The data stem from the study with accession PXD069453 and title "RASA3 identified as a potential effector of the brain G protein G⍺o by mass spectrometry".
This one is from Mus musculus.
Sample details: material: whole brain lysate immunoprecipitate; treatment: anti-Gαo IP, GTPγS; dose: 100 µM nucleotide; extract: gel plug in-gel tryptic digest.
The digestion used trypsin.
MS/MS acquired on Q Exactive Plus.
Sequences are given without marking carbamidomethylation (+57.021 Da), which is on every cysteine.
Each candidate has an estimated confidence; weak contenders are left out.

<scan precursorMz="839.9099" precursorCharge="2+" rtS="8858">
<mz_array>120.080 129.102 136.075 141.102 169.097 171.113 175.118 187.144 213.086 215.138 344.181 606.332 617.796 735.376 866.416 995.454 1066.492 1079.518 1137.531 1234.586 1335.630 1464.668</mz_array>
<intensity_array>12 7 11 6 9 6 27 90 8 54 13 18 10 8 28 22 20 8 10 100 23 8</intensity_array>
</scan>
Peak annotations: y11 (1234.586), a2 (187.144), b2 (215.138), y7 (866.416), y1 (175.118), y12 (1335.630), y8 (995.454), y9 (1066.492), y5 (606.332), b3 (344.181), imm F (120.080), y10 (1137.531), y11^2 (617.796), PA internal (169.097), y13 (1464.668), y6 (735.376), PA-CO internal (141.102)
Assignment: TLETPAAQ[+0.9840]MEGFLNR, confident, 99%
Modifications: deamidation on Q8; Calculated monoisotopic mass: 1677.8032 Da; Share of listed intensity explained: 92%; Backbone bonds with an ion: 10 of 14; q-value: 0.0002; Source protein: Spectrin beta chain, non-erythrocytic 1 (Sptbn1, Q62261); Observed mass: 1677.805 Da